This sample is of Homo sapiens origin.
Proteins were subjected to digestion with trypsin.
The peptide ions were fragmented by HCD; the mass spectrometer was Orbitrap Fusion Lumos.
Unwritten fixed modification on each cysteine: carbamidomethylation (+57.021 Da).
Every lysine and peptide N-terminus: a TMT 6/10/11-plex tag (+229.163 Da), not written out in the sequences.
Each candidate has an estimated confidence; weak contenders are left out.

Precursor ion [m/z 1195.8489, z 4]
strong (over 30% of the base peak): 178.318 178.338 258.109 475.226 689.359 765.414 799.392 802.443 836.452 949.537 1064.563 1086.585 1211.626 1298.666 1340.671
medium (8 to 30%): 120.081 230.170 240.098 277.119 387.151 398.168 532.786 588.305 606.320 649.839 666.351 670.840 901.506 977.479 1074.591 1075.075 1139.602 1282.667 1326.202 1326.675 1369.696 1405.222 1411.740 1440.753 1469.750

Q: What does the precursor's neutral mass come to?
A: 4779.366 Da, where the mass equals 4 times (m/z − 1.00728).

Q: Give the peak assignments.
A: {"475.226": "y(4)+", "588.305": "y(5)+", "689.359": "y(6)+", "802.443": "y(7)+", "901.506": "y(8)+", "1086.585": "y(10)+", "1298.666": "y(12)+", "649.839": "y(12)++", "1411.740": "y(13)+", "1074.591": "y(17)++", "1282.667": "y(21)++", "1326.202": "y(22)++", "1369.696": "y(23)++", "1405.222": "y(24)++", "1440.753": "y(25)++", "666.351": "b(3)+", "765.414": "b(4)+", "836.452": "b(5)+", "949.537": "b(6)+", "1064.563": "b(7)+", "1211.626": "b(8)+", "1340.671": "b(9)+", "240.098": "EQ-H2O internal", "258.109": "EQ internal", "277.119": "FE internal", "387.151": "EQE internal", "398.168": "PDGQ internal", "120.081": "immonium F", "230.170": "whole tag"}

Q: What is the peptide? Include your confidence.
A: LCYVALDFEQEMATAASSSSLEKSYELPDGQVITIGNER
Certainty: 0.99

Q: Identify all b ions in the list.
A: b3, b4, b5, b6, b7, b8 and b9.

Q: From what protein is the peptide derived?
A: Actin, cytoplasmic 2 (ACTG1, P63261), residues 216 to 254 (other genes whose proteins hold it: 2).

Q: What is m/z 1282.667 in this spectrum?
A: The peak at m/z 1282.667 is assigned to y(21)++, which represents the last 21 residues (SSLEKSYELPDGQVITIGNER), charge 2+.